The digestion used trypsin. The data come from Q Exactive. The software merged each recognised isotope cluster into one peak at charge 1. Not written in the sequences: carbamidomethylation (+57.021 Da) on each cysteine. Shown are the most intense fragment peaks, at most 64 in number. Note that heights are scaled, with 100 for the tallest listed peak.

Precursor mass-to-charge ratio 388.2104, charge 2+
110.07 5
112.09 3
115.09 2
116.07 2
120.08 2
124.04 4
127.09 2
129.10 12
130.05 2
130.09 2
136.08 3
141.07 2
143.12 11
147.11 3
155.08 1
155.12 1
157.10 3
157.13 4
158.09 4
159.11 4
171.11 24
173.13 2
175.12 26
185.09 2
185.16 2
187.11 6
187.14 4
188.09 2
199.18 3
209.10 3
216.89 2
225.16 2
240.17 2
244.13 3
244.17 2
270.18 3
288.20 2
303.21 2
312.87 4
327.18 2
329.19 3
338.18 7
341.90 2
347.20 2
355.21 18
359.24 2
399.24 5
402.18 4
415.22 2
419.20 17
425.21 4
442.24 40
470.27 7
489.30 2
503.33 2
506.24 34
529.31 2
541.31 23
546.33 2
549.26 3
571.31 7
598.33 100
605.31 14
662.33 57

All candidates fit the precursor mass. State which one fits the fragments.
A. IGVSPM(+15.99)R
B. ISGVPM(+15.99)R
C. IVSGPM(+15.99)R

A (IGVSPM(+15.99)R). How many b and y ions does each candidate match? 7 for A, 3 for B and 3 for C.

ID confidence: firm, 98%
Assignments:
  175.12 y1
  419.20 y3
  506.24 y4
  605.31 y5
  662.33 y6
  171.11 b2
  270.18 b3
  158.09 y1-NH3
  355.21 y3-CH4SO
  402.18 y3-NH3
  442.24 y4-CH4SO
  541.31 y5-CH4SO
  598.33 y6-CH4SO
  143.12 a2
  244.13 internal GVS
  112.09 immonium R-NH3